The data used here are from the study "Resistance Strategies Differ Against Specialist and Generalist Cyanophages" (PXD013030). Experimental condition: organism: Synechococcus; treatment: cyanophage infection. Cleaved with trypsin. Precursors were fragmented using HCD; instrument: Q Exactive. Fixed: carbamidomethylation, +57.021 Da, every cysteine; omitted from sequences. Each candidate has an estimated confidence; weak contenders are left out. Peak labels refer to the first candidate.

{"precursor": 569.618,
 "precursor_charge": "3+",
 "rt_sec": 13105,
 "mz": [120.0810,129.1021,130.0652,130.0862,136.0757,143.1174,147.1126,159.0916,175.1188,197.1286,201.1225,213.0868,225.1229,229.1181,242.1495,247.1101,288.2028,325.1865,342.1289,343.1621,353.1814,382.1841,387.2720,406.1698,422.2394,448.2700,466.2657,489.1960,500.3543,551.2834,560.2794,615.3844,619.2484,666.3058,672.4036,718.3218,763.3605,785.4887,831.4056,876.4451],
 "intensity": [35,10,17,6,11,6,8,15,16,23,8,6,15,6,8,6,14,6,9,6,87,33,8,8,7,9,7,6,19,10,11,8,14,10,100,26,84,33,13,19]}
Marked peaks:
147.1126,y1
422.2394,y3
551.2834,y4
666.3058,y5
763.3605,y6
382.1841,y6^2
876.4451,y7
619.2484,b5
718.3218,b6
831.4056,b7
129.1021,y1-H2O
130.0862,y1-NH3
342.1289,PDE internal
489.1960,PDEF internal
120.0810,immonium F
159.0916,immonium W
Putative peptide: ADWVM[Oxidation]VLLPDEFQK, probability 0.99
Molecular formula: C79H119N17O23S | Calculated mass: 1705.8385 Da | Share of listed intensity explained: 41% | Neutral mass: 1705.832 Da